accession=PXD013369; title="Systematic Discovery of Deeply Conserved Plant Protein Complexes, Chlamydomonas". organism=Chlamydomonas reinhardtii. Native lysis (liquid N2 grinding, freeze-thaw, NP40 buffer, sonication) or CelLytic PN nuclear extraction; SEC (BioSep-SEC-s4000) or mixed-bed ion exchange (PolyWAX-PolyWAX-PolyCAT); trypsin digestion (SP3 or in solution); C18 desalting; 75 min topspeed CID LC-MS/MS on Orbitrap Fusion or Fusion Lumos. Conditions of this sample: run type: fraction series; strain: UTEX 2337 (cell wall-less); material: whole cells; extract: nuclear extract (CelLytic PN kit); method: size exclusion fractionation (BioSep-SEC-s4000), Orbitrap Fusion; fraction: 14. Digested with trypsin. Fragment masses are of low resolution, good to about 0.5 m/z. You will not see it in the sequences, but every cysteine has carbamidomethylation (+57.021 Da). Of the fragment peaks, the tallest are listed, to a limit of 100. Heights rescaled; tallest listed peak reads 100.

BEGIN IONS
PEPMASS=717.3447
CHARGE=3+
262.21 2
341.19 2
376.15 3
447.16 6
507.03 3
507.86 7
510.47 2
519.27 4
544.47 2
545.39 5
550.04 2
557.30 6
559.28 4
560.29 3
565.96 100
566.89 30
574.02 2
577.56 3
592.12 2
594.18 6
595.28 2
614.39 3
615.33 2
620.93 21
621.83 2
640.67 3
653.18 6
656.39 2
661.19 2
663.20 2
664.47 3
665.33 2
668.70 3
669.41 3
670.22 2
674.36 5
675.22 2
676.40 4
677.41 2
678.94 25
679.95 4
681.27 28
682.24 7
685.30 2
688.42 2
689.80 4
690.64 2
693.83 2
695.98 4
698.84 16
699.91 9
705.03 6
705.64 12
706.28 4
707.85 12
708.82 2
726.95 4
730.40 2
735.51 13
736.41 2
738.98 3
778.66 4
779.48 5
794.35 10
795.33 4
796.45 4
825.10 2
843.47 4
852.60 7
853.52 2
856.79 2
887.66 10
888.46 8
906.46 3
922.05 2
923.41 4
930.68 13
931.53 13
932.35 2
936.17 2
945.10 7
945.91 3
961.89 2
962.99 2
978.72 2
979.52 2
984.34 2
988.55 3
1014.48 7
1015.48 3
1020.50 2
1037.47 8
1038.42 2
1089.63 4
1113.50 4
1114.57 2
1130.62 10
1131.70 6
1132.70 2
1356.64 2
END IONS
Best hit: KVW(diox)LDPNEVNEISM(ox)ANSR, probability 0.85
Modifications: dioxidation on W3 and oxidation on M14; Formula: C90H144N26O33S; Calculated monoisotopic mass: 2149.0110 Da; Cleavages seen: 12 of 17; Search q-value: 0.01; Protein's organism: Chlamydomonas reinhardtii; Neutral mass: 2149.012 Da; Stretches of unproven order: K1-L4, P6-E8
Identified fragments:
262.21,y2
376.15,y3
447.16,y4
519.27,y9^2
557.30,b9^2
559.28,b4
594.18,y5
595.28,y5 isotope
614.39,b10^2
674.36,b5
675.22,b5 isotope
678.94,b11^2
681.27,y6
682.24,y6 isotope
735.51,b12^2
738.98,y13^2
794.35,y7
795.33,y7 isotope
796.45,y14^2
887.66,b15^2
923.41,y8
945.10,b16^2
988.55,b17^2
1014.48,b8
1015.48,b8 isotope
1037.47,y9
1038.42,y9 isotope
1113.50,b9
1114.57,b9 isotope
1356.64,b11